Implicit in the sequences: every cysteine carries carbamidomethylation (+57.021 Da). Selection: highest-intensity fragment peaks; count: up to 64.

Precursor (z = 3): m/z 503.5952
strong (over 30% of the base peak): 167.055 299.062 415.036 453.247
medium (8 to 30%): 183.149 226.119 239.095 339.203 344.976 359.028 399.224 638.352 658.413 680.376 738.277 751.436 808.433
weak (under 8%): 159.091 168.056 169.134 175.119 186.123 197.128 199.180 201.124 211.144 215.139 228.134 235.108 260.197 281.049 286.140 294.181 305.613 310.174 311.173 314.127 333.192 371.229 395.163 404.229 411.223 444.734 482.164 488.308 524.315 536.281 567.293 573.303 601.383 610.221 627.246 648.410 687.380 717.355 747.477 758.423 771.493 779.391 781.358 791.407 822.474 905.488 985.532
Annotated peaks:
| m/z | ion |
|---|---|
| 260.20 | y2 |
| 488.31 | y4 |
| 601.38 | y5 |
| 658.41 | y6 |
| 771.49 | y7 |
| 482.16 | b4 |
| 610.22 | b5 |
| 305.61 | b5(2+) |
| 738.28 | b6 |
Suggested sequence: DNHDQQLGIDIIK
ID confidence: probable
PTMs: none
Chemical formula: C64H105N19O23
Calculated mass: 1507.7631 Da
Precursor mass error: +0.5 ppm
Backbone bonds with an ion: 7 of 12
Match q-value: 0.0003
Taxon: Aquifex aeolicus
Peptide ends: one end was not made by the enzyme
Residues the ladder does not order: D1-D4, D10-I11, I12-K13

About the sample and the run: Organism(s): Aquifex aeolicus. Sample conditions: strain: VF5; material: cells; medium: SME mineral medium with thiosulfate under H2/CO2; time: late exponential phase; extract: total protein extract (5% SDS), S-Trap digestion. enzyme=trypsin. Acquisition details: instrument Q Exactive, fragmentation HCD.